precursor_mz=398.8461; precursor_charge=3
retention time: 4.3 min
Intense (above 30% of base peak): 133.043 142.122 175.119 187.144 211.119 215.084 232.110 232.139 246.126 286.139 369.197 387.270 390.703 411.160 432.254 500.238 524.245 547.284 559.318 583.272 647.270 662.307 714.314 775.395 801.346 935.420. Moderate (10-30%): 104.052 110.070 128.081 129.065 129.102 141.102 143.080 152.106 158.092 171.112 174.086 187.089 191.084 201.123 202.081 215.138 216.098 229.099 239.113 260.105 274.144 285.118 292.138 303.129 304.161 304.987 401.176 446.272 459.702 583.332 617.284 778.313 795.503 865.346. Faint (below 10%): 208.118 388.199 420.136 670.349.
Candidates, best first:
  C[+57.0215]VC[+57.0215]LDDKER - 99%
Modifications: carbamidomethylation on C1 and carbamidomethylation on C3
Monoisotopic mass: 1193.5169 Da
Backbone bonds with an ion: 7 of 8
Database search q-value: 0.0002
Neutral mass: 1193.516 Da
Residues the ladder does not order: C1-V2
Interpreted peaks:
a1: 133.043
y1-NH3: 158.092
y1: 175.119
y3-NH3^2: 208.118
a2: 232.110
b2: 260.105
y4^2: 274.144
y2: 304.161
y6^2: 388.199
b3: 420.136
y3: 432.254
y7-NH3^2: 459.702
y4: 547.284
y5: 662.307
y6: 775.395
y7: 935.420

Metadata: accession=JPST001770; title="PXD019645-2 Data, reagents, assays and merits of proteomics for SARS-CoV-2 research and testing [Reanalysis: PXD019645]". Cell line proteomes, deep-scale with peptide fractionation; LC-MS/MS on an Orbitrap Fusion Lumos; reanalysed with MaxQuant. The protease used was trypsin. The mass spectrometer was Orbitrap Fusion Lumos.